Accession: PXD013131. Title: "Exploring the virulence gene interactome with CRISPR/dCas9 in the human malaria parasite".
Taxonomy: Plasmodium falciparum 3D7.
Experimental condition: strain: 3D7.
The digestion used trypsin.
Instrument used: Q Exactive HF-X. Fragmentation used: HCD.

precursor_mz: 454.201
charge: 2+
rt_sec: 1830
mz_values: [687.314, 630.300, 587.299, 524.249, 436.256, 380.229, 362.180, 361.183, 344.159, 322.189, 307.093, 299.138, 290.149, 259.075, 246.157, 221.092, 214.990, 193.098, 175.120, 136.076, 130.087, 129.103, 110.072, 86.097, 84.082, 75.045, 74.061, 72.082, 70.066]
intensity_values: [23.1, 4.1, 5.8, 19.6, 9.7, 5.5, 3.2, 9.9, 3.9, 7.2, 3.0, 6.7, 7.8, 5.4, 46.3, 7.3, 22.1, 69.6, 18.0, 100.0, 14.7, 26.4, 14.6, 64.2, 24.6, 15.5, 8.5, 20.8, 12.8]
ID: GYYYDAR [99%]
PTMs: none; Calculated monoisotopic mass: 906.3872 Da; Intensity explained: 51%; Bond coverage: 5 of 6; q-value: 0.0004; Protein: Bax inhibitor 1, putative (PF3D7_1248500, Q8I4U9); Location: 44-50; Taxon: Plasmodium falciparum
Interpreted peaks: imm. Y = 136.076; a_2 = 193.098; y_2 = 246.157; y_5 = 687.314; y_4 = 524.249; y_1 = 175.120; y_3 = 361.183; b_2 = 221.092; y_5²⁺ = 344.159